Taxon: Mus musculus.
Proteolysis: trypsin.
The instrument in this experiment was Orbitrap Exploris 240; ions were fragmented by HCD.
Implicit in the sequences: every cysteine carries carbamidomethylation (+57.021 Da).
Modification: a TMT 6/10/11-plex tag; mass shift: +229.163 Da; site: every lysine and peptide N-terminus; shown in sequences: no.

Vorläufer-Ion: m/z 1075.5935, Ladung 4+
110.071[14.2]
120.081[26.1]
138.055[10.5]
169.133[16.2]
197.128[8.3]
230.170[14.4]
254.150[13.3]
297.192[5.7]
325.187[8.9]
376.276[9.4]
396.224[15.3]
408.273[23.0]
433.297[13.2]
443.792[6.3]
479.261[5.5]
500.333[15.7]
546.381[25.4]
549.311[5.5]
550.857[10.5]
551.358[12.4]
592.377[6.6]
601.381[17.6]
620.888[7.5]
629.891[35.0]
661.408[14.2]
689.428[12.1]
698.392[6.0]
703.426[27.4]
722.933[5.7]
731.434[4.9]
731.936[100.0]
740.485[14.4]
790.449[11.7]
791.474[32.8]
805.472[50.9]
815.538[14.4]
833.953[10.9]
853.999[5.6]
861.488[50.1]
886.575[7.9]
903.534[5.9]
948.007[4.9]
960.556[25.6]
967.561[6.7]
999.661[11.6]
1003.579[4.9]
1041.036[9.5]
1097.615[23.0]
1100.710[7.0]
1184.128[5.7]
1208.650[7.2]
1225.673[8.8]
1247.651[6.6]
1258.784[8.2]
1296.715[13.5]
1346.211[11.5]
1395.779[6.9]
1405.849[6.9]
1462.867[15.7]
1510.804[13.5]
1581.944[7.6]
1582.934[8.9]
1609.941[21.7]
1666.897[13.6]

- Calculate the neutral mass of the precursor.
  4298.345 Da, obtained as 4 × (m/z − 1.00728).

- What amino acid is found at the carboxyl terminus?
  Lysine, symbol K.

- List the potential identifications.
  KLDALTTGFGFPVGAATLADEVGVDVAQHVAEDLGK
Confidence in the match: 99%
Not ruled out: none close

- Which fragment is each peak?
  b10++ 731.936 | b11++ 805.472 | y6 861.488 | b8++ 629.891 | b9++ 703.426 | imm(F) 120.081 | y7 960.556 | y3 546.381 | b3++ 408.273 | y8 1097.615 | b11 1609.941 | b7++ 601.381 | internal-PV-CO 169.133 | b5++ 500.333 | b10 1462.867 | internal-PVGAA 396.224 | b3 815.538 | tag ion 230.170 | y4 661.408 | imm(H) 110.071 | y14 1666.897 | y10 1296.715 | y12 1510.804 | internal-PVG 254.150 | y2 433.297 | b6++ 13C 551.358 | y5 790.449 | b5 999.661 | y14++ 833.953 | b6++ 550.857 | y18++ 1041.036 | y1 376.276 | a11 13C 1582.934 | internal-PVGA 325.187 | y9 1225.673 | internal-PV 197.128 | b8 1258.784 | b4 886.575 | a11 1581.944 | b8-H2O++ 620.888 | y9-NH3 1208.650 | b6 1100.710 | y11 1395.779 | b9 1405.849 | b15++ 967.561 | b7-H2O++ 592.377 | y23++ 1247.651 | b4++ 443.792 | y11++ 698.392 | b13++ 903.534 | b10-H2O++ 722.933 | b12++ 853.999 | y8++ 549.311 | y16++ 948.007